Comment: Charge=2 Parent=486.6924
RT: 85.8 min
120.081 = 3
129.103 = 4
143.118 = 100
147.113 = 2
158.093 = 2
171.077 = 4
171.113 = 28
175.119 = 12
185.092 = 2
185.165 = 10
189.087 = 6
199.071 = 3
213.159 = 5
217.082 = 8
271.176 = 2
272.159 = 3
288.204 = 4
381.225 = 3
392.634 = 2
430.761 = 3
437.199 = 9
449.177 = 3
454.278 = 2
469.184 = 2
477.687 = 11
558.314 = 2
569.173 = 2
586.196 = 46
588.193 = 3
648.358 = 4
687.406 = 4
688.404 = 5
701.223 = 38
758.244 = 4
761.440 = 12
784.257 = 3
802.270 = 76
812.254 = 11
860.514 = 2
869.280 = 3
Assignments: y1+ 175.12, y2+ 288.20, y3+ 437.20, y4+ 586.20, y5+ 701.22, y6+ 802.27, b2+ 171.11, b3+ 272.16, y1-NH3+ 158.09, y2-NH3+ 271.18, y4-NH3+ 569.17, y6-H2O+ 784.26, y6-H2O++ 392.63, y7-H2O++ 449.18, a2+ 143.12, p-H2O++ 477.69, int(TD-CO) 189.09, int(TD-H2O) 199.07, int(TD) 217.08
Peptide matches: {"GLTDC[+45.9877]C[+45.9877]LR": "99%"}
Mods: methylthio (MMTS) blocking on C5 and methylthio (MMTS) blocking on C6
Monoisotopic mass: 971.3697 Da
Share of listed intensity explained: 80%
Cleavages seen: 6 of 7
Measured neutral mass: 971.370 Da

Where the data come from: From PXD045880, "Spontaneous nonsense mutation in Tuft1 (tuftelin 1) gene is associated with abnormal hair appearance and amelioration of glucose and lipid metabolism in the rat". This one is from Rattus norvegicus. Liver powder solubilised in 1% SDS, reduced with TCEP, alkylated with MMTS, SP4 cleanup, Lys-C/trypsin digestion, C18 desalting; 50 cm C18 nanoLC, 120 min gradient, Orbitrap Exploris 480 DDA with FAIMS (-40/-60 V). Sample details: strain: BXH6 recombinant inbred; material: liver; genotype: Tuft1 nonsense mutant. Enzymatic digestion was performed using trypsin. Acquired on Orbitrap Exploris 480 with HCD.